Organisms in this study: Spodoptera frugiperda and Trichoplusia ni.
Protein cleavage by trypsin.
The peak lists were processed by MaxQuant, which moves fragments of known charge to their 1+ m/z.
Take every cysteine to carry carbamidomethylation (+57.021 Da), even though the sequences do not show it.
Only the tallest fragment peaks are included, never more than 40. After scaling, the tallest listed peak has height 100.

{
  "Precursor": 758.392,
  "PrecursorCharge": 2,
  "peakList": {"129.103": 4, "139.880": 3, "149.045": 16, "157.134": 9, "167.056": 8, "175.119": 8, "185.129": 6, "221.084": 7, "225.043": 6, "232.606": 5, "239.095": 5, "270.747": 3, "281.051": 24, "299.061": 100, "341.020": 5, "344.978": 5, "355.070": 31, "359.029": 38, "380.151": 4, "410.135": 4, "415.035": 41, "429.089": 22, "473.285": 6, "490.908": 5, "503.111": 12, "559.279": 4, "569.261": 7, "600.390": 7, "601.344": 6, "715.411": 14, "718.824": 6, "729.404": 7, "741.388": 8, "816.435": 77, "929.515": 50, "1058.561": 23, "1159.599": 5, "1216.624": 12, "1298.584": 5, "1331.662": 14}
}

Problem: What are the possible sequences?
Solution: LADGTELSQQAGAVR
P(correct): 99%

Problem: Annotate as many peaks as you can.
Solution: 175.119 -> y1, 473.285 -> y5, 601.344 -> y6, 729.404 -> y7, 816.435 -> y8, 929.515 -> y9, 1058.561 -> y10, 1159.599 -> y11, 1216.624 -> y12, 1331.662 -> y13, 185.129 -> b2, 569.261 -> b6-H2O, 157.134 -> a2

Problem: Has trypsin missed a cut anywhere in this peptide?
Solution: Count: 0.

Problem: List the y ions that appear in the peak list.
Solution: y1, y5, y6, y7, y8, y9, y10, y11, y12 and y13.